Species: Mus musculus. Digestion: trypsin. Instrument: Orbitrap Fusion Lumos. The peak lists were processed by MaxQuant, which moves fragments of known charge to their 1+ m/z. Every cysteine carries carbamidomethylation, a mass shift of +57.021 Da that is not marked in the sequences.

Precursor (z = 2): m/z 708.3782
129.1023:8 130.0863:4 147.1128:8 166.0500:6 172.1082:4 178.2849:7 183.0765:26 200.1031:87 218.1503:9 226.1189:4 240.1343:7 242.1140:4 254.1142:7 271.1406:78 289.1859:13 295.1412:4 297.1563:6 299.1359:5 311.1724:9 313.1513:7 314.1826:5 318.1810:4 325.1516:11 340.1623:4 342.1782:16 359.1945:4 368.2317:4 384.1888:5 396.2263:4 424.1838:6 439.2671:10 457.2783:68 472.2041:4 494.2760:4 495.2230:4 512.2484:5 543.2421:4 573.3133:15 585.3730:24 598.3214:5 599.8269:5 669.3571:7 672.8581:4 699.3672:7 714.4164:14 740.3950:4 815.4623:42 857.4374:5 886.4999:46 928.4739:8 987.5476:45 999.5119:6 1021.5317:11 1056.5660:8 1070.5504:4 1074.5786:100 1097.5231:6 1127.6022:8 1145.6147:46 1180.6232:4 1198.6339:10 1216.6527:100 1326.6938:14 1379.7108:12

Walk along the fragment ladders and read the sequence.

Precursor neutral mass is 1414.742 Da (m/z 708.3782, charge state 2+).

y ladder (C-terminus first), start = water + proton (19.018):
y1 147.1128: +128.0950 = K
y2 218.1503: +71.0375 = A
y3 289.1859: +71.0356 = A
y5 457.2783: +168.0924 = a mass that would fit A + P
y6 585.3730: +128.0947 = K
y7 714.4164: +129.0434 = E
y8 815.4623: +101.0459 = T
y9 886.4999: +71.0376 = A
y10 987.5476: +101.0477 = T
y11 1074.5786: +87.0310 = S
y12 1145.6147: +71.0361 = A
y13 1216.6527: +71.0380 = A
From: last y ion; to: whole peptide (MH+); difference: 199.10 = a mass that would fit A + Q

b series, read from the N-terminus, starting from a proton (1.007):
b2 200.1031: +199.0958 = a mass that would fit A + Q
b3 271.1406: +71.0375 = A
b4 342.1782: +71.0376 = A

These singly charged ions give only part of the sequence: <gap 199.0958>AASTATEK<gap 168.0924>AAK.

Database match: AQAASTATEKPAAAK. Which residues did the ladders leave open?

Gap 199.0958 -> AQ (199.096)
Gap 168.0924 -> PA (168.090)
Total: 1414.742 Da calculated, 1414.742 Da from the precursor.

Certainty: very high
Fragment assignments: 129.1023: y1-H2O; 130.0863: y1-NH3; 147.1128: y1; 172.1082: a2; 183.0765: b2-NH3; 200.1031: b2; 218.1503: y2; 240.1343: int PAA; 254.1142: b3-NH3; 271.1406: b3; 289.1859: y3; 311.1724: int PAAA; 314.1826: a4; 325.1516: b4-NH3; 342.1782: b4; 359.1945: int TEK; 368.2317: int KPAA; 457.2783: y5; 494.2760: y10^2; 512.2484: b6-H2O; 573.3133: y12^2; 585.3730: y6; 599.8269: y13-H2O^2; 672.8581: y14^2; 699.3672: parent-H2O^2; 714.4164: y7; 815.4623: y8; 886.4999: y9; 987.5476: y10; 1056.5660: y11-H2O; 1074.5786: y11; 1127.6022: y12-H2O; 1145.6147: y12; 1198.6339: y13-H2O; 1216.6527: y13; 1326.6938: y14-H2O